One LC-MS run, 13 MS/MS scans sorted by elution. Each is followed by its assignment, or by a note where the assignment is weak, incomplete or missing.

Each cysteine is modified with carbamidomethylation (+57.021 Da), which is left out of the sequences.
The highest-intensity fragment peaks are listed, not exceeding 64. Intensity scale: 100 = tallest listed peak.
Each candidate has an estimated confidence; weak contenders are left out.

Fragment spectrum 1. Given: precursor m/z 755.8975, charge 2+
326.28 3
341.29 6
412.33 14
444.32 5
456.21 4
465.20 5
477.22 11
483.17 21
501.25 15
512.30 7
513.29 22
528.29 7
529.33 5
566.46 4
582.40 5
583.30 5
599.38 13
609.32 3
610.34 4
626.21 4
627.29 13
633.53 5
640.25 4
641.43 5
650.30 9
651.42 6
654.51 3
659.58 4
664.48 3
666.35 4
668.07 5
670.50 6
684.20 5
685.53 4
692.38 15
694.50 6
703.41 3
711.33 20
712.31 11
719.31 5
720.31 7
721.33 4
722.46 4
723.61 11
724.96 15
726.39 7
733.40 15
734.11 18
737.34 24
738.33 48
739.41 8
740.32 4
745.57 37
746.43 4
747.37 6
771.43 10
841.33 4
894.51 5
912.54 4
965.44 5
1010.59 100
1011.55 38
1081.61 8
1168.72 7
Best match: EAAASAPAATAAPAAAAK (fairly high)
Modifications: none; Molecular formula: C64H107N19O23; Share of listed intensity explained: 39%; Protein: Uncharacterized protein (MXAN_2454, Q1D9J9)
Peaks accounted for:
ion	m/z
b5-H2O	412.33
b6-H2O	483.17
b6	501.25
y6	528.29
y7-NH3	582.40
y7	599.38
a8	641.43
y8	670.50
y9	771.43
b10	841.33
b11-H2O	894.51
b11	912.54
b12-H2O	965.44
y12	1010.59
y12 13C	1011.55
y13	1081.61
y14	1168.72

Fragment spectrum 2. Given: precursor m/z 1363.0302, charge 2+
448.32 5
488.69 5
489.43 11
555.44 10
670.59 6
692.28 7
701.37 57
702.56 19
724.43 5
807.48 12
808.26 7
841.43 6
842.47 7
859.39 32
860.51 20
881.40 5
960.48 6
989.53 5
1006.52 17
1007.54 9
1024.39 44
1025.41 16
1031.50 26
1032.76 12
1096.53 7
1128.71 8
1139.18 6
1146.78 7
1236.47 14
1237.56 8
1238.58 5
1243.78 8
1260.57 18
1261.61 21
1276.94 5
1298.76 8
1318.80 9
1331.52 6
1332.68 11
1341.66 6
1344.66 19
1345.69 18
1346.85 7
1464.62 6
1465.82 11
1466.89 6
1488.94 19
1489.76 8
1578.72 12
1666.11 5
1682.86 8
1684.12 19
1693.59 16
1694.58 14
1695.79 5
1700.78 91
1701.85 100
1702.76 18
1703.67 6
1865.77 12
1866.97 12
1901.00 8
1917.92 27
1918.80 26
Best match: DGFQDEDGCPDLDNDGDGTPDVQDK at M+1 (high)
Modifications: only the fixed ones; Molecular formula: C108H158N30O51S; Share of listed intensity explained: 67%; Protein: OmpA domain protein (MXAN_5194, Q1D1X6)
Peaks accounted for:
ion	m/z
b4	448.32
y4	489.43
b6	692.28
y6	701.37
y6 13C	702.56
b7	807.48
y8-H2O	841.43
y8-NH3	842.47
y8	859.39
y8 13C	860.51
b9-H2O	1006.52
b9-H2O 13C	1007.54
b9	1024.39
b9 13C	1025.41
y10	1031.50
y21 2+	1139.18
b11	1236.47
b11 13C	1237.56
y12	1260.57
b12-H2O	1331.52
b13	1464.62
b14	1578.72
y16-H2O	1682.86
b15	1693.59
b15 13C	1694.58
y16	1700.78
y16 13C	1701.85
b17	1865.77
y18	1917.92
y18 13C	1918.80

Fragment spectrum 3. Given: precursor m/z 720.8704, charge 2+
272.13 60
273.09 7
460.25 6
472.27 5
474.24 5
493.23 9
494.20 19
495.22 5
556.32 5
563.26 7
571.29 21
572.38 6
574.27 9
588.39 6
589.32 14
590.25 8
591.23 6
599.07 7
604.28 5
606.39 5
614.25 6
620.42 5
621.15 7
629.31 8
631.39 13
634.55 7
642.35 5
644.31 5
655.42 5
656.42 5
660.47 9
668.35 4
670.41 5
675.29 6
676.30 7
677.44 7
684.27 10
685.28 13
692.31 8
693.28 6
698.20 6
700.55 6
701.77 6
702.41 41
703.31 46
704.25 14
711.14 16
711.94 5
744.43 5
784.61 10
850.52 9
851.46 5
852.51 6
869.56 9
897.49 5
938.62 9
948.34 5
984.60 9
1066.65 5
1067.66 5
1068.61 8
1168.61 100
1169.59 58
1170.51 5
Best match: GEGVLHFAELDPR at M+1 (low)
Peaks accounted for:
ion	m/z
y2	272.13
y8 2+	493.23
y5	629.31
y12 2+	692.31
prec-H2O 2+	711.14
y8	984.60
b11	1168.61
b11 13C	1169.59

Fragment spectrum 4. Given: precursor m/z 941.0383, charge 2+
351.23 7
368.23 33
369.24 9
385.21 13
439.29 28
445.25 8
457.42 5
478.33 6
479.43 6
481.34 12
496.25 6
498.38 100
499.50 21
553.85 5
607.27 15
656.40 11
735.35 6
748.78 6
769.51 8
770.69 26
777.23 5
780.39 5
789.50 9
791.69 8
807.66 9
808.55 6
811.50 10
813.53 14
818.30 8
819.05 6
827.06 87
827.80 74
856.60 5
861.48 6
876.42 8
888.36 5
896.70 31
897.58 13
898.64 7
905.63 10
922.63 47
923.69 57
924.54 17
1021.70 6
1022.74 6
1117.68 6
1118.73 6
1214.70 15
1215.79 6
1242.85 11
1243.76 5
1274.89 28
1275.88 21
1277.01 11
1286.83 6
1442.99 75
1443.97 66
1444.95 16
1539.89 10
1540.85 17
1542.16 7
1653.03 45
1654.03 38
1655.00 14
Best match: APAAQPAPGVRPEPTVLPL (low)
Peaks accounted for:
ion	m/z
b5	439.29
b16 2+	770.69
y15-H2O 2+	777.23
b17 2+	827.06
y18-H2O 2+	896.70
y18 2+	905.63
y9	1021.70
b13	1242.85
b13 13C	1243.76
y12	1274.89
y12 13C	1275.88
y14	1442.99
y14 13C	1443.97
b16	1539.89
b17	1653.03
b17 13C	1654.03

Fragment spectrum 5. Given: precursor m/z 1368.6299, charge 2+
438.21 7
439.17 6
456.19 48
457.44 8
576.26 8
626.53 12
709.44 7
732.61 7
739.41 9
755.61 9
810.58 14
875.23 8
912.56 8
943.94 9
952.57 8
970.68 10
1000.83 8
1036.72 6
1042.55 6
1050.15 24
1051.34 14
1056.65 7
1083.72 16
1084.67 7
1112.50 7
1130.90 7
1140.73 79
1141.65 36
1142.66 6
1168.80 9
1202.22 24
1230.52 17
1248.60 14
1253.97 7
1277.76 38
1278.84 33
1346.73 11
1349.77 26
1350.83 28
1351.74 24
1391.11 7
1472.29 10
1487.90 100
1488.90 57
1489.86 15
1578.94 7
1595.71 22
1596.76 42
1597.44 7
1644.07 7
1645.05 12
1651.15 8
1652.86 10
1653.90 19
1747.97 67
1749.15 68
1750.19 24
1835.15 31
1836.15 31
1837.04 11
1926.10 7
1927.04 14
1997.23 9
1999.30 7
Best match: GFEGMDTYSPYPLHGGSEALGLPPSR at M+1 (fairly high)
Modifications: none; Molecular formula: C122H179N31O39S; Share of listed intensity explained: 61%; Protein: Iron ABC transporter (MXAN_6081, Q1CZF7)
Peaks accounted for:
ion	m/z
y4-H2O	438.21
y4	456.19
y6	626.53
y7	739.41
y8	810.58
y20 2+	1050.15
y11	1083.72
y11 13C	1084.67
y12	1140.73
y12 13C	1141.65
b11-H2O	1230.52
b11	1248.60
y13	1277.76
y13 13C	1278.84
y15	1487.90
y15 13C	1488.90
b14	1595.71
y16	1651.15
b15	1652.86
y17	1747.97
y17 13C	1749.15
y18	1835.15
y18 13C	1836.15

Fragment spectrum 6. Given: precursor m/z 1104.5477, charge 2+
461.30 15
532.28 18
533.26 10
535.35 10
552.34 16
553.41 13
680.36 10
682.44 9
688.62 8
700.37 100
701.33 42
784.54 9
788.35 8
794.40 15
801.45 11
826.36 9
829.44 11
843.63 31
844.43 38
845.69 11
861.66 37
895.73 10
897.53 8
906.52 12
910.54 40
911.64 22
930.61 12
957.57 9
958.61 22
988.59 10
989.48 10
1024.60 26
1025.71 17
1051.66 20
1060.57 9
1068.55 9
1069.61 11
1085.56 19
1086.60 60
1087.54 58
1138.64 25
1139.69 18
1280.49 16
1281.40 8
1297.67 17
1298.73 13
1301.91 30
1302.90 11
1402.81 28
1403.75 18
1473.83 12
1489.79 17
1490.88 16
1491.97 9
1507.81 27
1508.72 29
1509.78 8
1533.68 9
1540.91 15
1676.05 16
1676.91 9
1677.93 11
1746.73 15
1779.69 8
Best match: TDIVTGSMTYNNPLPAAWQK at M+1 (high)
Modifications: none; Molecular formula: C98H151N25O31S; Share of listed intensity explained: 48%; Protein: ABC transporter substrate-binding protein (MXAN_6985, Q1CWX4)
Peaks accounted for:
ion	m/z
y3	461.30
y4	532.28
y6-H2O	682.44
y6	700.37
y6 13C	701.33
b9	906.52
y8	910.54
y8 13C	911.64
y9	1024.60
y9 13C	1025.71
b10	1069.61
y10	1138.64
y10 13C	1139.69
b12-NH3	1280.49
b12-NH3 13C	1281.40
b12	1297.67
b12 13C	1298.73
y12	1402.81
y12 13C	1403.75
b14-H2O	1489.79
b14-H2O 13C	1490.88
b14	1507.81
b14 13C	1508.72
y13	1533.68
y15	1677.93
b17	1746.73

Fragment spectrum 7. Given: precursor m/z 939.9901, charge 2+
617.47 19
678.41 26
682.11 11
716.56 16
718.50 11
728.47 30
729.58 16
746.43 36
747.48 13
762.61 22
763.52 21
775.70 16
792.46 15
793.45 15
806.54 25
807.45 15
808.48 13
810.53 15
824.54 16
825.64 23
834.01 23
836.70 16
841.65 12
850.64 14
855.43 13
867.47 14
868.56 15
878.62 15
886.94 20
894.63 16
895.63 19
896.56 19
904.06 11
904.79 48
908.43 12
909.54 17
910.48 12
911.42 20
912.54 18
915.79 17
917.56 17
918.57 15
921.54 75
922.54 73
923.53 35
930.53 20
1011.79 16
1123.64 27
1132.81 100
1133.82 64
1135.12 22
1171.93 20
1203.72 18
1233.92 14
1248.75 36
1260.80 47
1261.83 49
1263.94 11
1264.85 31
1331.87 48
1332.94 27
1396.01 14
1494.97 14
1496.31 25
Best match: SPAQYAGAPVGYVLEIDK at M+1 (fairly high)
Modifications: none; Molecular formula: C86H132N20O27; Share of listed intensity explained: 34%; Protein: UPF0173 metal-dependent hydrolase MXAN_1394 (MXAN_1394, Q1DCH2)
Peaks accounted for:
ion	m/z
y5	617.47
y6	716.56
a8	718.50
b8-H2O	728.47
b8-H2O 13C	729.58
b8	746.43
b8 13C	747.48
prec-H2O 2+	930.53
y10	1132.81
y10 13C	1133.82
y11	1203.72
y12	1260.80
b13	1261.83
y13	1331.87
y13 13C	1332.94
y14	1494.97

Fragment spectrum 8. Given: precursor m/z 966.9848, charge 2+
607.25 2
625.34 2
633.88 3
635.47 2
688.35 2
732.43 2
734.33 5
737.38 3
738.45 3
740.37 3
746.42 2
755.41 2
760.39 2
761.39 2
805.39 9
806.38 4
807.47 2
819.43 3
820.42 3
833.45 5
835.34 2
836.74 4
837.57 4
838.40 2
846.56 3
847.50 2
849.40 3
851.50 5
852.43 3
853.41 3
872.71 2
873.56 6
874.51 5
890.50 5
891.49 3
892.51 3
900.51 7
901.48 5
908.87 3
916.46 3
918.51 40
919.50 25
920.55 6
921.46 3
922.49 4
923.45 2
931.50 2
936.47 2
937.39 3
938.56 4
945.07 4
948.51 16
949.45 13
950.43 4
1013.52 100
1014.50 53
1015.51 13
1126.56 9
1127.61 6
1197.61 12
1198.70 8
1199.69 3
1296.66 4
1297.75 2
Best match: WLGDYVALPPSEDELAR at M+2 (high)
Modifications: none; Molecular formula: C88H131N21O28; Share of listed intensity explained: 64%; Protein: Phenylalanine--tRNA ligase beta subunit (pheT, Q1D6D9)
Peaks accounted for:
ion	m/z
a5	607.25
y6	732.43
b6	734.33
b7	805.39
b7 13C	806.38
y7	819.43
a8	890.50
b8-H2O	900.51
b8-H2O 13C	901.48
y8	916.46
b8	918.51
b8 13C	919.50
y9	1013.52
y9 13C	1014.50
y10	1126.56
y10 13C	1127.61
y11	1197.61
y11 13C	1198.70
y12	1296.66
y12 13C	1297.75

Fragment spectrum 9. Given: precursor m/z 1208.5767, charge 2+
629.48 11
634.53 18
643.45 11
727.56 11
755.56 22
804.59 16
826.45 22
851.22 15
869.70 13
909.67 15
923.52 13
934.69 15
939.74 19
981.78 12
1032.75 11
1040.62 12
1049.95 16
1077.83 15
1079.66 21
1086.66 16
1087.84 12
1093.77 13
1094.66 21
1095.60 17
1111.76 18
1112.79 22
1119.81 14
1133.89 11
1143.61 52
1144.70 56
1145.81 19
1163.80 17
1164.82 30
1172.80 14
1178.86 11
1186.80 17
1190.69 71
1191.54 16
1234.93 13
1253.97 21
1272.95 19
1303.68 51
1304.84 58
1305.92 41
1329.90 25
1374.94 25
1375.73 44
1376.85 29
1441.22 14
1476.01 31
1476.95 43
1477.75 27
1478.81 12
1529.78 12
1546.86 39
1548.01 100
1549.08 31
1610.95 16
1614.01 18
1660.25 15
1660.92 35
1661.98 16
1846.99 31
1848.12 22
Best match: IPETQWIATACPLEGLSCDPR at M+2 (fairly high)
Modifications: only the fixed ones; Molecular formula: C104H164N28O34S2; Share of listed intensity explained: 27%; Protein: Kinesin (MXAN_3009, Q1D805)
Peaks accounted for:
ion	m/z
y5	634.53
a6	727.56
b6	755.56
y7	804.59
y16 2+	923.52
b8	939.74
b9	1040.62
b10-H2O or y19-H2O 2+	1093.77
b10-NH3	1094.66
b10-NH3 13C	1095.60
b10	1111.76
y10	1143.61
y11	1303.68
y12	1374.94
y13	1476.01
y14-NH3	1529.78
y14	1546.86
b14	1610.95

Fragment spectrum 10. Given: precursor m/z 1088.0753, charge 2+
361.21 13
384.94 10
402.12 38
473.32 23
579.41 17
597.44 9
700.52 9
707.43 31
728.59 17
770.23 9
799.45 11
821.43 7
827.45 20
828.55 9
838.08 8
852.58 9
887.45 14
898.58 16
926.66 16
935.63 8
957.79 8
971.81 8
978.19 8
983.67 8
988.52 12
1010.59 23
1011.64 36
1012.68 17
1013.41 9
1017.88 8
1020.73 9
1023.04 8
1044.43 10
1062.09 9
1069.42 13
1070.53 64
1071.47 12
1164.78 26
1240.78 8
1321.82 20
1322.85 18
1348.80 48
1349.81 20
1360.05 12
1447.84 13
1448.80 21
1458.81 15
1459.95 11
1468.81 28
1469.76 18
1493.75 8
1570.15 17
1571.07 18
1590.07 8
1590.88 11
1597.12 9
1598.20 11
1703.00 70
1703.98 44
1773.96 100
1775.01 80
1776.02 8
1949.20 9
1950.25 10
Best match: KEDLEIVAINDLDKPAALAH (fairly high)
Modifications: none; Molecular formula: C96H159N25O32; Share of listed intensity explained: 34%; Protein: Glyceraldehyde-3-phosphate dehydrogenase (gapA, Q1D8J1)
Peaks accounted for:
ion	m/z
y6	579.41
b5-H2O	597.44
a6	700.52
y7	707.43
b6	728.59
a7	799.45
b7	827.45
b7 13C	828.55
b8	898.58
y9	935.63
a9	983.67
b19 2+	1010.59
b9	1011.64
b9 13C	1012.68
y11	1164.78
b11	1240.78
y13	1348.80
y13 13C	1349.81
y14	1447.84
b13	1468.81
b13 13C	1469.76
b18	1949.20
b18 13C	1950.25

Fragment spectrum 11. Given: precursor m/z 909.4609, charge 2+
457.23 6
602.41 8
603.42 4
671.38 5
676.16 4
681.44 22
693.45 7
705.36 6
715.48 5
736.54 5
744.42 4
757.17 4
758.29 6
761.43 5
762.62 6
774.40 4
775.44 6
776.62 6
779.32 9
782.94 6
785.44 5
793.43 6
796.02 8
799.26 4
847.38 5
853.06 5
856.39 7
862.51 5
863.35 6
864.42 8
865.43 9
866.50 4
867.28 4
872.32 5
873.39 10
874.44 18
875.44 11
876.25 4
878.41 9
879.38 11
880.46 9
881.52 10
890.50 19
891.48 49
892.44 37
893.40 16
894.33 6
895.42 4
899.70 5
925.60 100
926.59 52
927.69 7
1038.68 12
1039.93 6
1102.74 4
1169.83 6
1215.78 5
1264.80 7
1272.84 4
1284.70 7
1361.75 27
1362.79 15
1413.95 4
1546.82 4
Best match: VSSMQDMIPLLEQVAR at M+1 (very low); alternatively VSSMQ(+0.98)DMIPLLEQVAR (very low)
Peaks accounted for under the best match:
ion	m/z
y5	602.41
y5 13C	603.42
y6	715.48
b7-H2O	761.43
b7	779.32
a8	864.42
b8-H2O	874.44
y8	925.60
y8 13C	926.59
y9	1038.68
y10	1169.83
b11	1215.78
y11	1284.70

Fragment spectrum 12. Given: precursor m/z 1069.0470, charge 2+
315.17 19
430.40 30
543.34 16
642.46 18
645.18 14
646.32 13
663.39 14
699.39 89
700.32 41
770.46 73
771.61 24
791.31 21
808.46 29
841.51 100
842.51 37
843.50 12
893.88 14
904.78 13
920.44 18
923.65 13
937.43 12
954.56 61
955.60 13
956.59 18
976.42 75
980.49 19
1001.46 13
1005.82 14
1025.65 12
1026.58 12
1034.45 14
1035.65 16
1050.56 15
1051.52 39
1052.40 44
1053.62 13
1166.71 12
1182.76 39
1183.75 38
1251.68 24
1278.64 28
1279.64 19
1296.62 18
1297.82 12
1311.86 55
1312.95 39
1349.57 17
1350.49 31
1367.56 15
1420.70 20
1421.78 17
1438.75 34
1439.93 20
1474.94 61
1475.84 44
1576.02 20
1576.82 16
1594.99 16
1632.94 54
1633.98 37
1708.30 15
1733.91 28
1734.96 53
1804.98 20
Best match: FNAATGTYEDLLAAGVIDPAK (high)
Modifications: none; Molecular formula: C96H149N23O32; Share of listed intensity explained: 65%; Protein: Chaperonin GroEL 2 (groEL2, Q1D2S1)
Peaks accounted for:
ion	m/z
y3 or b3-H2O	315.17
y4	430.40
y5	543.34
y6	642.46
b7-H2O	645.18
b7	663.39
y7	699.39
y7 13C	700.32
y8	770.46
y8 13C	771.61
b8-H2O	808.46
y9	841.51
y9 13C	842.51
b9-H2O	937.43
y10	954.56
b11-NH3	1166.71
y12	1182.76
b12-H2O	1278.64
b12	1296.62
b12 13C	1297.82
y13	1311.86
y13 13C	1312.95
b13-H2O	1349.57
b13	1367.56
b14-H2O	1420.70
b14	1438.75
b14 13C	1439.93
y14	1474.94
y14 13C	1475.84
y15	1576.02
b16	1594.99
y16	1632.94
y16 13C	1633.98
y17	1733.91
y18 or b18-H2O	1804.98

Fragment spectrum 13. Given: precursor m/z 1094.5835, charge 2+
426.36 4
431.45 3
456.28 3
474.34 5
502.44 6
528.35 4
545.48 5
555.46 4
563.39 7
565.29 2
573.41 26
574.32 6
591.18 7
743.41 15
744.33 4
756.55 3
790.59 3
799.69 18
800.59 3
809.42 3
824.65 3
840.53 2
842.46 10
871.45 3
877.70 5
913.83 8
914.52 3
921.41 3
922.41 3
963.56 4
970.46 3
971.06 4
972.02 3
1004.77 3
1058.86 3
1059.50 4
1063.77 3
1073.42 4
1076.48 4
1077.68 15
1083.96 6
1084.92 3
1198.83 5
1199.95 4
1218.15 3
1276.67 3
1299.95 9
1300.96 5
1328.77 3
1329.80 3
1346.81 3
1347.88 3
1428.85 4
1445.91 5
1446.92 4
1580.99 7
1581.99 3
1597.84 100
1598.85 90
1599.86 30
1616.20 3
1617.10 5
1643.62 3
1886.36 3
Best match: FTVSGVPSNTDLQVGLAAGGGLK (high)
Modifications: none; Molecular formula: C96H158N26O32; Share of listed intensity explained: 70%; Protein: Uncharacterized protein (MXAN_7212, Q1CW98)
Peaks accounted for:
ion	m/z
y5	431.45
b5-H2O	474.34
y6	502.44
y7-H2O	555.46
a6	563.39
y7 or b6-H2O	573.41
y9	743.41
y9 13C	744.33
y17 2+	799.69
y10-H2O	824.65
y10	842.46
b9-H2O	871.45
y19 2+	877.70
a11	1077.68
y13	1198.83
y13 13C	1199.95
y14	1299.95
y14 13C	1300.96
b13-H2O	1328.77
b13	1346.81
b14-NH3	1428.85
b14	1445.91
b14 13C	1446.92
y17-NH3	1580.99
y17-NH3 13C	1581.99
y17	1597.84
y17 13C	1598.85

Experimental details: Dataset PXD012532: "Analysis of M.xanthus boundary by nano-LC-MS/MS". Sample from Myxococcus xanthus DK 1622. Sample conditions: strain: DK1622; material: colony cells from interaction zone; medium: CTT agar (1.5%); pairing: wild type with wild type (non-boundary); genotype: wild type. The proteins were cleaved with trypsin. Spectra from LTQ Orbitrap Velos, fragmentation method CID. Fragment m/z values are accurate only to about 0.5.